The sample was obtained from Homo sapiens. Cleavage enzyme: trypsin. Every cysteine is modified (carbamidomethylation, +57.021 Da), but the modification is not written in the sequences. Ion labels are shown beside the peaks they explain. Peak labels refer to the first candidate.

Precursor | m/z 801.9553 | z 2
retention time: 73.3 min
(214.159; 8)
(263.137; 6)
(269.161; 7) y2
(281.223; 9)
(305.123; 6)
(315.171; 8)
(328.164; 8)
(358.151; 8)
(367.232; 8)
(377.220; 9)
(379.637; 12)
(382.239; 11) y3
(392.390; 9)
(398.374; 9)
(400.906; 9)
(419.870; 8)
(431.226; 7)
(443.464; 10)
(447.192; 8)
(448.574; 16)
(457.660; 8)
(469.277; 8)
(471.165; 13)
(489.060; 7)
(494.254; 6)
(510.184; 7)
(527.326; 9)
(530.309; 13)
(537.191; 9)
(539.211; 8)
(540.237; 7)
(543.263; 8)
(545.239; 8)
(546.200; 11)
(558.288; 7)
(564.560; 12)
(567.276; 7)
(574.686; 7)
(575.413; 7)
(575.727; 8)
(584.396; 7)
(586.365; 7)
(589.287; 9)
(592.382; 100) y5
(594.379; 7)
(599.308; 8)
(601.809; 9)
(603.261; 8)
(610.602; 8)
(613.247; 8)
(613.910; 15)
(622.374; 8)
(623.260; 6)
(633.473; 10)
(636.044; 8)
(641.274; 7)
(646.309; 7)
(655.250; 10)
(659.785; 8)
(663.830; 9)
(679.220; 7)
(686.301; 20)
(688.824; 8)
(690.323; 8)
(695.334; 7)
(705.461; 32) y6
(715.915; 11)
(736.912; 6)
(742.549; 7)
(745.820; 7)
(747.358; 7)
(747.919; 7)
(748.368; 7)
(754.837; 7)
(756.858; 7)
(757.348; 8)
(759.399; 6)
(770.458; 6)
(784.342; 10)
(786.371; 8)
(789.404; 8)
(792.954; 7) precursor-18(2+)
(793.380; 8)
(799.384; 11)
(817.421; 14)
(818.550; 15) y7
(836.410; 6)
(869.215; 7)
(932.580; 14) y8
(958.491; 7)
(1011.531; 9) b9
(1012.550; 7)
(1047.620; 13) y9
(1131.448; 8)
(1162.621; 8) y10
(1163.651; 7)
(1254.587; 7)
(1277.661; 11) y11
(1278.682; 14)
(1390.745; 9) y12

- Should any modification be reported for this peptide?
  No reportable modification.

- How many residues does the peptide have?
  Number of residues: 14.

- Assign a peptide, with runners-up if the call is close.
  VLLDDDNLLPLLHL
How sure: high
Not ruled out: n/a

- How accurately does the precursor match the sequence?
  The expected m/z is 801.9587, making the error -4.2 ppm.

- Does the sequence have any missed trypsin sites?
  Missed cleavages: none.

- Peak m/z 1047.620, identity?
  Ion y9 is the peak at m/z 1047.620: the last 9 residues (DNLLPLLHL), charge 1+.